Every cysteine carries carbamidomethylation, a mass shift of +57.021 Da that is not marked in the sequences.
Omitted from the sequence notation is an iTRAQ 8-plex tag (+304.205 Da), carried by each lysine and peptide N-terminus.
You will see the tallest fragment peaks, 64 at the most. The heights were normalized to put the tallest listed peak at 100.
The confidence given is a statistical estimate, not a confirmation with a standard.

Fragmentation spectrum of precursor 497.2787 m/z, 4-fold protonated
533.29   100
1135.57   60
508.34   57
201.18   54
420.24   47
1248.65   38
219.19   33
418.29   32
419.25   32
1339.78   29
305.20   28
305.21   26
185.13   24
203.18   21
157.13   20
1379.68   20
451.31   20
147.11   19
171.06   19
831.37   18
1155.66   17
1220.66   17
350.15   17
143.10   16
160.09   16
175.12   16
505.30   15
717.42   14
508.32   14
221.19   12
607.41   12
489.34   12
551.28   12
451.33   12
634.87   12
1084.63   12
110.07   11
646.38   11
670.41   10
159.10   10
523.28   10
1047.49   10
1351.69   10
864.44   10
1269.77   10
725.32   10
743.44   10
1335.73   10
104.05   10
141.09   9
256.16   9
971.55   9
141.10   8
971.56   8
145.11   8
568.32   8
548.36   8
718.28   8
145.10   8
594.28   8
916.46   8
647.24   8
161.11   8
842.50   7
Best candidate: LAEMDRDLMVGK
Assignment confidence: confident, 99%
Calculated mass: 1985.0899 Da
Precursor error: -2.1 ppm
Intensity explained: 24%
Bonds covered: 8 of 11
Taxon: Mus musculus
Precursor neutral mass: 1985.086 Da
Marked peaks:
418.29	b(1)
451.31	y(1)
489.34	b(2)
508.34	y(2)
607.41	y(3)
864.44	b(5)
1135.57	b(7)
1220.66	y(8)-NH3
1248.65	b(8)
1351.69	y(9)-NH3
1379.68	b(9)

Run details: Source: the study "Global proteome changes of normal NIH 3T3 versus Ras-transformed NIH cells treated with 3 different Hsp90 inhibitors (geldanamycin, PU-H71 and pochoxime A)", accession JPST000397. The sample was taken from Mus musculus. The digest was prepared with trypsin. Instrument for these spectra: TripleTOF 5600.